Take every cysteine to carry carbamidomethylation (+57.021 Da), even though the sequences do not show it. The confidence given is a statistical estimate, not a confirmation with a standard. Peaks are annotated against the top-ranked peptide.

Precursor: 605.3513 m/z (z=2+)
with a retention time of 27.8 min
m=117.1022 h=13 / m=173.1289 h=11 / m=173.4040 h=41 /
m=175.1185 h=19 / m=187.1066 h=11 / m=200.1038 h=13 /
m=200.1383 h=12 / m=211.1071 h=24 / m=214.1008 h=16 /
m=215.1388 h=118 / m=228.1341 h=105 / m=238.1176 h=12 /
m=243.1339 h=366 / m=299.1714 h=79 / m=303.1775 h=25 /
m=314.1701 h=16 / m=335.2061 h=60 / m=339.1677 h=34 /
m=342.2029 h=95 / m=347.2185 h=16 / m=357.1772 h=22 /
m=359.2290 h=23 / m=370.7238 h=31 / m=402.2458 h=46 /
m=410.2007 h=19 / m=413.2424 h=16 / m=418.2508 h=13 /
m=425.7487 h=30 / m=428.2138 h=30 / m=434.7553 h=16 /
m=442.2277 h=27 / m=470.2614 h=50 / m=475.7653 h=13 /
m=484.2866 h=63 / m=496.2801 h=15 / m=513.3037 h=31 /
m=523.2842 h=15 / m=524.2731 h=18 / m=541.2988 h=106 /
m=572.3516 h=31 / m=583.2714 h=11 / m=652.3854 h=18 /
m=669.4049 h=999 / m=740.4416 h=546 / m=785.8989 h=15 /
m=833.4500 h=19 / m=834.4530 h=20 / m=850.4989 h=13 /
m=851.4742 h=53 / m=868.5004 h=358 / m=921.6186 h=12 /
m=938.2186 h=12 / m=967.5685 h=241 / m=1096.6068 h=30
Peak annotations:
175.1185 y1
200.1038 int(QA)
200.1383 int(VQ-CO)
215.1388 a2
228.1341 int(VQ)
243.1339 b2
299.1714 int(VQA)
303.1775 y2
335.2061 y6++
339.1677 int(EVQ-H2O)
342.2029 b3
357.1772 int(EVQ)
370.7238 y7++
402.2458 y3
428.2138 int(EVQA)
434.7553 y8++
470.2614 b4
484.2866 y9++
513.3037 a5
523.2842 b5-H2O
524.2731 b5-NH3
541.2988 b5
572.3516 y5
669.4049 y6
740.4416 y7
851.4742 y8-NH3
868.5004 y8
967.5685 y9
1096.6068 y10
Possible sequences:
- LEVQAPGIVQR (high, 99%)
Modifications: none; Formula: C53H92N16O16; Calculated monoisotopic mass: 1208.6877 Da; Intensity explained: 89%; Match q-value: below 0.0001; Source protein: ATP synthase subunit alpha (atpA, A0A0D8FX63); Location: 133-143; Protein's organism: Ferrimicrobium acidiphilum; Observed mass: 1208.688 Da; Order taken from the database: G7-I8

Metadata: The sample is from Ferrimicrobium acidiphilum DSM 19497. The peptides come from proteins digested with trypsin. Spectra from Orbitrap Fusion, fragmentation method HCD.